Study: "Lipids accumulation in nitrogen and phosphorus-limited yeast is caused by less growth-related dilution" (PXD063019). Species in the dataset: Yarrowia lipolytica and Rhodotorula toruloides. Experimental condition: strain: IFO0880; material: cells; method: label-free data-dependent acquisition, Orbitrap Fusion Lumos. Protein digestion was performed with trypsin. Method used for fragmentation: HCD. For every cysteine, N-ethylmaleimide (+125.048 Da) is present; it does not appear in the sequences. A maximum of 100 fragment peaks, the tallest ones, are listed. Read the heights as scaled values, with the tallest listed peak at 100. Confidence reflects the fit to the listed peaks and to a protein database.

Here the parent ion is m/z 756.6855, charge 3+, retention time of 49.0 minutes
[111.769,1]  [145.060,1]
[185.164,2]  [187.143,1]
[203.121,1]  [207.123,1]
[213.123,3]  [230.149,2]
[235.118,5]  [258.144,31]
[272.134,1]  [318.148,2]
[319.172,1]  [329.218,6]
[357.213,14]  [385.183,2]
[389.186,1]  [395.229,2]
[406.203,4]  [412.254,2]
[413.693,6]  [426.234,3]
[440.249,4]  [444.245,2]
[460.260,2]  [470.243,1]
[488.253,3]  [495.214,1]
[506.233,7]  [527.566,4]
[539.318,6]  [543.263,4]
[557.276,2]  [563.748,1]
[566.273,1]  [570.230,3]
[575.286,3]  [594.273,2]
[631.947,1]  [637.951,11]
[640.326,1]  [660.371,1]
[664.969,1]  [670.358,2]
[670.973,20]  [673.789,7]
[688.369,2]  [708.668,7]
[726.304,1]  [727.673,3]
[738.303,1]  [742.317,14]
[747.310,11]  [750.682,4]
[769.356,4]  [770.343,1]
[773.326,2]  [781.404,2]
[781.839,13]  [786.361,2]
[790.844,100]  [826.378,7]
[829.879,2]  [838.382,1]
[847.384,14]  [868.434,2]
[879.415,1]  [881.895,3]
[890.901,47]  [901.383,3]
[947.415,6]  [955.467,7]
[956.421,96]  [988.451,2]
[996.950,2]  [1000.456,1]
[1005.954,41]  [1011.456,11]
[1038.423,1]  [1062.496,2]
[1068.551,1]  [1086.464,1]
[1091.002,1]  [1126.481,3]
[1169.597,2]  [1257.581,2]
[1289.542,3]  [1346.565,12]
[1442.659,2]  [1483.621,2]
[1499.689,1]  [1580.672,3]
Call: SGLVMSLPHGYDGQGPEHSSGR
Conf.: confident
Close rivals: nothing close
Mods: none
Error: -1.9 ppm
Backbone bonds with an ion: 17 of 21
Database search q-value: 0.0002
Residues the ladder does not order: G13-Q14, P16-E17, S20-R22
Marked peaks: 790.844 -> y15^2+, 956.421 -> y18^2+, 890.901 -> y17^2+, 1005.954 -> y19^2+, 258.144 -> b3, 670.973 -> y19^3+, 742.317 -> y14^2+, 847.384 -> y16^2+, 357.213 -> b4, 781.839 -> y15-18^2+, 1346.565 -> y13, 1011.456 -> y10, 826.378 -> y8, 708.668 -> y20^3+, 506.233 -> y10^2+, 673.789 -> y13^2+, 329.218 -> a4, 947.415 -> y18-18^2+, 413.693 -> y8^2+, 235.118 -> PH internal, 769.356 -> y7, 543.263 -> y5, 750.682 -> prec-18^3+, 406.203 -> y4, 570.230 -> PHGYD internal, 1126.481 -> y11, 488.253 -> b5, 1580.672 -> y15, 881.895 -> y17-18^2+, 575.286 -> b6, 1289.542 -> y12, 727.673 -> y21^3+, 385.183 -> y7^2+, 1062.496 -> y20^2+, 1257.581 -> b12, 996.950 -> y19-18^2+, 670.358 -> b7-18, 557.276 -> b6-18, 1442.659 -> b14, 1483.621 -> y14, 460.260 -> a5, 688.369 -> b7, 318.148 -> VMS internal, 230.149 -> a3, 319.172 -> y3, 272.134 -> y5^2+, 470.243 -> b5-18, 1091.002 -> y21^2+, 145.060 -> b2, 660.371 -> a7, 838.382 -> y16-18^2+, 1499.689 -> b15, 207.123 -> PH-28 internal, 563.748 -> y11^2+